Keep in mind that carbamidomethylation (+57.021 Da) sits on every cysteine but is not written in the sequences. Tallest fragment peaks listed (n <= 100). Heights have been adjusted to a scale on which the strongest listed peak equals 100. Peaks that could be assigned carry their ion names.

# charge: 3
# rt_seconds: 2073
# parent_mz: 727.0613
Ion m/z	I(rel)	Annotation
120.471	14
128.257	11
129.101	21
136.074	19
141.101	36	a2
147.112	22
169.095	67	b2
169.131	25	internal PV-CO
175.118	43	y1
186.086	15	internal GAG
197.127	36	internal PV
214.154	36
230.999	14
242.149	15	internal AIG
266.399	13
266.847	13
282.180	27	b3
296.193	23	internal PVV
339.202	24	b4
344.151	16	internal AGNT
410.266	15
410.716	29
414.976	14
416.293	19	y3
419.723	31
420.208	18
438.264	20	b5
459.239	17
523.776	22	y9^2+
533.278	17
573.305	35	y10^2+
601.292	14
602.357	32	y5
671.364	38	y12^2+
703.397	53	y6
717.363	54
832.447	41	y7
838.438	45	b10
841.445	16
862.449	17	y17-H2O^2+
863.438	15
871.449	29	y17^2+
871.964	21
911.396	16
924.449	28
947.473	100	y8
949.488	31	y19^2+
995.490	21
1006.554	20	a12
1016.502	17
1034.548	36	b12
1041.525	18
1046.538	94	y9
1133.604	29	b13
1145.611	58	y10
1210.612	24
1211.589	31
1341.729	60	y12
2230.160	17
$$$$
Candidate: PAIGVGAGNTPVVVDETADIKR [confident, 99%]
PTMs: none
Precursor mass error: -1.1 ppm
Intensity explained: 65%
Bonds covered: 13 of 21
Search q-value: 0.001
Precursor neutral mass: 2178.162 Da

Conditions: Enzymatic digestion was performed using trypsin. Mass spectrometer Orbitrap Exploris 480, fragmentation HCD.